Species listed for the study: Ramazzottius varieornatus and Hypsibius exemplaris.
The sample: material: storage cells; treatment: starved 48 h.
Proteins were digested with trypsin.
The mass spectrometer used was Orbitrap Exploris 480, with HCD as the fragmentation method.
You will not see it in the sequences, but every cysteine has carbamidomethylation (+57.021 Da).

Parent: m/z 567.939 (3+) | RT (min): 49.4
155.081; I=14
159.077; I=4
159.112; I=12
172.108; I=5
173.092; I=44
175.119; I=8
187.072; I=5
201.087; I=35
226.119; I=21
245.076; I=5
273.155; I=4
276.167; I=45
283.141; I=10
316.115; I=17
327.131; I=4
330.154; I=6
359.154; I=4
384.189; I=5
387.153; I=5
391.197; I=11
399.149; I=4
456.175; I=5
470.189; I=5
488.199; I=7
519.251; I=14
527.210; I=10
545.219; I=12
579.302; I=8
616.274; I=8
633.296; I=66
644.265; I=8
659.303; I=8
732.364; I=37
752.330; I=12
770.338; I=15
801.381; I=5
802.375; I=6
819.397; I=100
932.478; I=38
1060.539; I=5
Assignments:
y1 +R 175.119
y2 +T 276.167
y3 +D 391.197
y4 +Q 519.251
y5 +N 633.296
y6 +V 732.364
y7 +S 819.397
y8 +I 932.478
y9 +Q 1060.539
y10++ +P 579.302
b2 +AE 201.087
b3 +D 316.115
b4 +A 387.153
b5 +T 488.199
b6 +G 545.219
b8 +PQ 770.338
y5-NH3 616.274
y7-H2O 801.381
y7-NH3 802.375
b5-H2O 470.189
b6-H2O 527.210
a2 173.092
a4 359.154
int GP 155.081
int TG 159.077
int DA 187.072
int PQ 226.119
int ED 245.076
int GPQ 283.141
int TGPQ 384.189
Sequence: AEDATGPQISVNQDTR (99%)
Modifications: none; Molecular formula: C68H112N22O29; Theoretical neutral mass: 1700.7966 Da; Backbone bonds with an ion: 14 of 15; From protein: Aspartate--tRNA ligase, cytoplasmic (RvY_00331-1, A0A1D1UCF3); Measured neutral mass: 1700.795 Da